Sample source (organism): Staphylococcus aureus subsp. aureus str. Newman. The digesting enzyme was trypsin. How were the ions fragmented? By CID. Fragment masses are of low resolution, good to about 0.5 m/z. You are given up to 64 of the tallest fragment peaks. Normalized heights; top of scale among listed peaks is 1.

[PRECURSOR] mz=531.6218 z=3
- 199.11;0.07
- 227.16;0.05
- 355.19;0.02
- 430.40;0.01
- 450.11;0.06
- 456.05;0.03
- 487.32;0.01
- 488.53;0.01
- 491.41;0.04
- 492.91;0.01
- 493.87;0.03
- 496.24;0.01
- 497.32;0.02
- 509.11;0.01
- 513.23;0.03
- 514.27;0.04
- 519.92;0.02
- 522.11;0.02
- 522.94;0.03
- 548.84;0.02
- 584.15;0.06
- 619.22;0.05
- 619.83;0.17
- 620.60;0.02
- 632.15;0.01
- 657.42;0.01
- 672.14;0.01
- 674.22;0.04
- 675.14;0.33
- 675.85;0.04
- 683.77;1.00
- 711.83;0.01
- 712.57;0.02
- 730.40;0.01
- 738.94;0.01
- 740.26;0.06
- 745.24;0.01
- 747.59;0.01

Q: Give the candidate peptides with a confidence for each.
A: LIQAADFDIDK[+8.0142]AEK[+8.0142]
Confidence: secure
Other contenders: nothing close

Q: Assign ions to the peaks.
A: 199.11 a2, 227.16 b2, 619.83 y11(2+) or b11(2+), 683.77 y12(2+)

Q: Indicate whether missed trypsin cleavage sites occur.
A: Count: 0.

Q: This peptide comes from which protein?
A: ATP-dependent Clp protease ATP-binding subunit ClpX (clpX, A6QHK8), residues 163 to 176.

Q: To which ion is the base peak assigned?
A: For m/z 683.77, the assignment is y12(2+): the last 12 residues (QAADFDIDKAEK), charge 2+.